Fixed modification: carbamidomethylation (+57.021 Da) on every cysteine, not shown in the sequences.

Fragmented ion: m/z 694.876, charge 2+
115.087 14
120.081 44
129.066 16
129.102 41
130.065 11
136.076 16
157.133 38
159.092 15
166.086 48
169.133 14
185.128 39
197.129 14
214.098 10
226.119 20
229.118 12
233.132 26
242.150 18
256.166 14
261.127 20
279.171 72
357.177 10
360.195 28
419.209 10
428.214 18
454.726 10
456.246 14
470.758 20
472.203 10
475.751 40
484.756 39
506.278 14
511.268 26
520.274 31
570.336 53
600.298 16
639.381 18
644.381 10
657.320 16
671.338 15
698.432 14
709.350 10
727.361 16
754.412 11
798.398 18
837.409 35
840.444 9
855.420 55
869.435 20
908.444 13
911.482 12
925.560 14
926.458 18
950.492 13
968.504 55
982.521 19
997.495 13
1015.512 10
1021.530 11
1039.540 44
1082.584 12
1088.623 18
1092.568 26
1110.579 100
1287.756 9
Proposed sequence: GALDDKGPTLAALF (prob. 99%)
Share of listed intensity explained: 59% | Order not shown by the fragments: G1-A2, P8-T9
What each peak is: 166.09 [y1], 279.17 [y2], 129.07 [b2], 242.15 [b3], 357.18 [b4], 472.20 [b5], 600.30 [b6], 657.32 [b7], 855.42 [b9], 428.21 [b9²⁺], 968.50 [b10], 484.76 [b10²⁺], 1039.54 [b11], 520.27 [b11²⁺], 1110.58 [b12], 837.41 [b9-H2O], 419.21 [b9-H2O²⁺], 950.49 [b10-H2O], 475.75 [b10-H2O²⁺], 1021.53 [b11-H2O], 511.27 [b11-H2O²⁺], 1092.57 [b12-H2O], 1082.58 [a12], 157.13 [AL-CO internal], 185.13 [AL internal], 229.12 [LD internal], 256.17 [LAA internal], 120.08 [immonium F]

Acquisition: Proteolysis was carried out with trypsin. Which instrument and fragmentation? Orbitrap Exploris 480 and HCD.